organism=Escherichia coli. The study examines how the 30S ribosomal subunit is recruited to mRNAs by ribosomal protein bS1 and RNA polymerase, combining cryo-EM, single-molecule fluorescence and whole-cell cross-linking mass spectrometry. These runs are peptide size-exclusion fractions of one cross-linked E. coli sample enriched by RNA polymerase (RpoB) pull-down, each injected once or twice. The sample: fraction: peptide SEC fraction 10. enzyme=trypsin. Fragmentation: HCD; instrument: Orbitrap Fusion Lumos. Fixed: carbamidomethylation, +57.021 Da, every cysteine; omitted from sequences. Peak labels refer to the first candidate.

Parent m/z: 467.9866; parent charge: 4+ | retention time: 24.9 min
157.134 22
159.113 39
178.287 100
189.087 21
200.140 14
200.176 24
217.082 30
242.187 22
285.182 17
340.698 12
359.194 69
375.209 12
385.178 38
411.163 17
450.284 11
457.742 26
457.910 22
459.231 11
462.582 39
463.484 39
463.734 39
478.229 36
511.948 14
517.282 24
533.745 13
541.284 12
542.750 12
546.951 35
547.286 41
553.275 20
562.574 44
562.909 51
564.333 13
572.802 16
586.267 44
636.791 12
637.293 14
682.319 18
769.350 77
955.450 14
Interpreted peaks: 189.087 = int TS, 200.140 = b2, 217.082 = int SE, 340.698 = b6-H2O^2, 359.194 = y3, 385.178 = y7^2, 411.163 = int SEGH, 450.284 = b4, 457.742 = b8^2, 463.484 = parent-H2O^4, 463.734 = parent-H2O^4 iso1, 478.229 = y9^2, 533.745 = y10-H2O^2, 542.750 = y10^2, 553.275 = y5, 586.267 = y11^2, 636.791 = y12^2, 637.293 = y12^2 iso1, 682.319 = y6, 769.350 = y7, 955.450 = y9
Possible peptides:
#1 AKHLFTSESVSEGHPDK: high
Chemical formula: C81H125N23O28 | Mass error: +5.8 ppm | Intensity explained: 51% | Backbone bonds with an ion: 10 of 16 | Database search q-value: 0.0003 | Organism: Escherichia coli